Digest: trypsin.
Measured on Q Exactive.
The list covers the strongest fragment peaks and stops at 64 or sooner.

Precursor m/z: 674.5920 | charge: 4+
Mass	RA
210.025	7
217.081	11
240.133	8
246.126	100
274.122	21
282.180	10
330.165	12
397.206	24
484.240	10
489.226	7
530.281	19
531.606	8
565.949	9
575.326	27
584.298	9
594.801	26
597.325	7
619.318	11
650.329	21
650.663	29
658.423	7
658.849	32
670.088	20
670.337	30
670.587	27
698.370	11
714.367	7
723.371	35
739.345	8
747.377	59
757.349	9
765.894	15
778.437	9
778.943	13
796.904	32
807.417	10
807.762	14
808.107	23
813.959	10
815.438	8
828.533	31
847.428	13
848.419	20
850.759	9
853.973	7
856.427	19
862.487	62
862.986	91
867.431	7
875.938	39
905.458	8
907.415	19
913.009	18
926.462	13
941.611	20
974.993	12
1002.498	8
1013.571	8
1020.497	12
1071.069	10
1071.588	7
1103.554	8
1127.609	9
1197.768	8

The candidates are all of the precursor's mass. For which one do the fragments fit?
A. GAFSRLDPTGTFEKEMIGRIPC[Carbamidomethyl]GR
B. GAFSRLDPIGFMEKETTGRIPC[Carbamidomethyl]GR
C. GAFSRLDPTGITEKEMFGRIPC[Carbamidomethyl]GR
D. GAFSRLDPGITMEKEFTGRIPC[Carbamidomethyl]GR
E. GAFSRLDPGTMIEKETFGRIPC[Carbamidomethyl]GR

Candidate A.

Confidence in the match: 99%
Explained peaks: 489.226 = y4, 815.438 = y7, 530.281 = y9²⁺, 594.801 = y10²⁺, 658.849 = y11²⁺, 723.371 = y12²⁺, 796.904 = y13²⁺, 531.606 = y13³⁺, 847.428 = y14²⁺, 875.938 = y15²⁺, 584.298 = y15³⁺, 926.462 = y16²⁺, 974.993 = y17²⁺, 650.329 = y17³⁺, 807.417 = y21³⁺, 856.427 = y22³⁺, 747.377 = b7, 1002.498 = b10, 1103.554 = b11, 714.367 = y12-H2O²⁺, 867.431 = y15-NH3²⁺, 670.088 = prec-H2O⁴⁺, 670.337 = prec-NH3⁴⁺, 650.663 = y17³⁺ 13C, 670.587 = prec-NH3⁴⁺ 13C
Looks chimeric with: C[Carbamidomethyl]IPALDSLTPANEDQKIGIEIIKR, 4+, precursor 674.37. Ions: 274.122 = b2, 658.423 = y5, 828.533 = y7, 941.611 = y8, 1197.768 = y10